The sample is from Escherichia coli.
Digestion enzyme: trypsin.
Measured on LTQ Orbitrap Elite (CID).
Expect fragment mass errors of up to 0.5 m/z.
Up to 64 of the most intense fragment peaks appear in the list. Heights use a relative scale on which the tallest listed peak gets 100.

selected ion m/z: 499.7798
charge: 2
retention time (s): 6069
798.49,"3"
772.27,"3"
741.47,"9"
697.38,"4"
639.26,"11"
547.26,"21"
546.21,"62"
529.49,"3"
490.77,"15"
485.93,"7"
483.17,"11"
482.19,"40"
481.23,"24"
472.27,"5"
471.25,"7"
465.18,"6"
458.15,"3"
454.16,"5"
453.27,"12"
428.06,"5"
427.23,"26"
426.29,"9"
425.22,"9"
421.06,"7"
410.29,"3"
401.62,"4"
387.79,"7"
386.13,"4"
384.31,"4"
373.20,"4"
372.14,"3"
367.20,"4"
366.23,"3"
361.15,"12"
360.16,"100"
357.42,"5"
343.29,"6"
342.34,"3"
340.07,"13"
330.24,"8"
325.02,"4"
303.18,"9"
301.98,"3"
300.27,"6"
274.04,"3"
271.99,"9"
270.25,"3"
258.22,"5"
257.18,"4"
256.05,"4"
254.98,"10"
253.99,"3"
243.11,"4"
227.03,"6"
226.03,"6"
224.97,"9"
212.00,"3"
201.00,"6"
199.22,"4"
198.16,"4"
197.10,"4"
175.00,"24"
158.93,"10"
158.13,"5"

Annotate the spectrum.
175.00 is y1 +R; 303.18 is y2 +K; 360.16 is y3 +G; 546.21 is y4 +W; 330.24 is y5++ +L; 224.97 is b2 +[-17.0265]-QL; 340.07 is b3 +D; 453.27 is b4 +L; 639.26 is b5 +W; 197.10 is a2; 425.22 is a4; 490.77 is parent-H2O++; 158.93 is imm. W; 361.15 is y3 13C; 454.16 is b4 13C; 547.26 is y4 13C

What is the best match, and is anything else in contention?
[-17.0265]-QLDLWGKR
How sure: high

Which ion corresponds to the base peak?
Ion y3 is the peak at m/z 360.16: the last 3 residues (GKR), charge 1+.